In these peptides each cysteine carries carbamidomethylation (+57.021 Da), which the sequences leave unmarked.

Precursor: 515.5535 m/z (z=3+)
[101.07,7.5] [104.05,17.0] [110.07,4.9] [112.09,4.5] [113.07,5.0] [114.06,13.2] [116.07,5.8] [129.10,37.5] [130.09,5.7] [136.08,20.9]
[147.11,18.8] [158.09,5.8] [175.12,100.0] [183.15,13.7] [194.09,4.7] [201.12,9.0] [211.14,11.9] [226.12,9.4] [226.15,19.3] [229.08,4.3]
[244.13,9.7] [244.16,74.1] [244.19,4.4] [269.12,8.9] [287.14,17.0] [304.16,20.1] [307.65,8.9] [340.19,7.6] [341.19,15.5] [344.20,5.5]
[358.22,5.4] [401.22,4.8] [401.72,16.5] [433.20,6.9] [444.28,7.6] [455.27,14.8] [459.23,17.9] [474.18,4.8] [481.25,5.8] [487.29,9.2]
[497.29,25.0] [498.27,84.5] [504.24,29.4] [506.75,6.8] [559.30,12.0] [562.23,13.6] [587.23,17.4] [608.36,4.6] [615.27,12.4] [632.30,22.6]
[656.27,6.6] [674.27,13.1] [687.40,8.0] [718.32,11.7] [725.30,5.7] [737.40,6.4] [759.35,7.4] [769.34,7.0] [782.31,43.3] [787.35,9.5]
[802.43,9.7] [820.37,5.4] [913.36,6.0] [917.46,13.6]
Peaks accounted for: imm. Q 101.07, imm. M 104.05, imm. R-NH3 112.09, imm. Y 136.08, y1-NH3 158.09, y1 175.12, y2-NH3 287.14, y2 304.16, y5-H2O++ 307.65, y3 433.20, y4 504.24, b4 562.23, y5-NH3 615.27, y5 632.30, b6-CH4SO 718.32, b5 725.30, b6 782.31, y7 820.37, b7 913.36
First choice: M(+15.99)REEYGMQAEER
Certainty: confident, 99%
Elemental formula: C61H97N19O24S2 | Error: -0.6 ppm | Share of listed intensity explained: 37% | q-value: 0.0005 | Species: Mus musculus | Measured neutral mass: 1543.639 Da | Order not fixed by the main ion series: M1-E4

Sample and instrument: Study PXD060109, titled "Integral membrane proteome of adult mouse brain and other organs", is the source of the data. In terms of species, the sample is from Mus musculus. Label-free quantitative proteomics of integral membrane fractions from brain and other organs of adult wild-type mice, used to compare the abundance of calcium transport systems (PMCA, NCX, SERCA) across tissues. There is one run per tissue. Conditions of this sample: genotype: wild type; material: bladder; extract: integral membrane fraction (carbonate-extracted); time: adult. Protein digestion was performed with trypsin.